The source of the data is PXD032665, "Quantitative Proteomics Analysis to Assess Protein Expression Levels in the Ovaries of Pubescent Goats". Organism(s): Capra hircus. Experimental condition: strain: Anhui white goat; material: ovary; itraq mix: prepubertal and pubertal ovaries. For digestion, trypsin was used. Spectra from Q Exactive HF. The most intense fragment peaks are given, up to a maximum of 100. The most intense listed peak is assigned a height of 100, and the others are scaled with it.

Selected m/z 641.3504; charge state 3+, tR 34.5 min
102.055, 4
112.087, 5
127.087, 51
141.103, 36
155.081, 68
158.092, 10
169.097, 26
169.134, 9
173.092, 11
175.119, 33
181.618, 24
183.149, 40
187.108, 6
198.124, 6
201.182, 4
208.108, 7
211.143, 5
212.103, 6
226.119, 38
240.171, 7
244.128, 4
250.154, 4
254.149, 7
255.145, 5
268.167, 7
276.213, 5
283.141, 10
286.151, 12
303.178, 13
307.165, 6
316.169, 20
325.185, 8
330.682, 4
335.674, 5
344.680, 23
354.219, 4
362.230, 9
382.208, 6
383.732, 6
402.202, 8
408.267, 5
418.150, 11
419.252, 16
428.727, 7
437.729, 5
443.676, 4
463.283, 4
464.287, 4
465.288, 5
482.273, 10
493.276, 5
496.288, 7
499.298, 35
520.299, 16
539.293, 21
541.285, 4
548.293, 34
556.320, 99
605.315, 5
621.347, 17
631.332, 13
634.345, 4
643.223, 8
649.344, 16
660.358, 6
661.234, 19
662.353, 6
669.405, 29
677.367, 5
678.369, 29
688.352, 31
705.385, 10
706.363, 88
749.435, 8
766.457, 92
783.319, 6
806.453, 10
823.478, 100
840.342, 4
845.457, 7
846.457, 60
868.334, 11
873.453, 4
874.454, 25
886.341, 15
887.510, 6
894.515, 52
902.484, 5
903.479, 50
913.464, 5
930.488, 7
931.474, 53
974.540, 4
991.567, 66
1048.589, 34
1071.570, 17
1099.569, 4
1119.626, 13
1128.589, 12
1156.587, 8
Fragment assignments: 175.119 y1, 303.178 y3, 499.298 y5, 250.154 y5++, 556.320 y6, 669.405 y7, 766.457 y8, 383.732 y8++, 823.478 y9, 894.515 y10, 991.567 y11, 496.288 y11++, 1048.589 y12, 1119.626 y13, 362.230 b1, 548.293 b2, 649.344 b3, 706.363 b4, 874.454 b6, 931.474 b7, 1099.569 b9, 1156.587 b10, 158.092 y1-NH3, 286.151 y3-NH3, 482.273 y5-NH3, 539.293 y6-NH3, 749.435 y8-NH3, 806.453 y9-NH3, 974.540 y11-NH3, 631.332 b3-H2O, 688.352 b4-H2O, 913.464 b7-H2O, 520.299 a2, 621.347 a3, 678.369 a4, 846.457 a6, 903.479 a7, 1071.570 a9, 1128.589 a10, 127.087 internal GP-CO, 141.103 internal PA-CO, 155.081 internal GP, 169.097 internal PA, 183.149 internal PI-CO, 211.143 internal PI, 226.119 internal GPA, 254.149 internal GPV, 268.167 internal GPI, 283.141 internal GPAG, 325.185 internal GPIG, 464.287 internal PIGPV, 493.276 internal PAGPIG, 112.087 imm R-NH3
Candidate: (itraq8)-GE(cam)TGPAGPAGPIGPVGAR, probability 70%
Precursor neutral mass: 1921.029 Da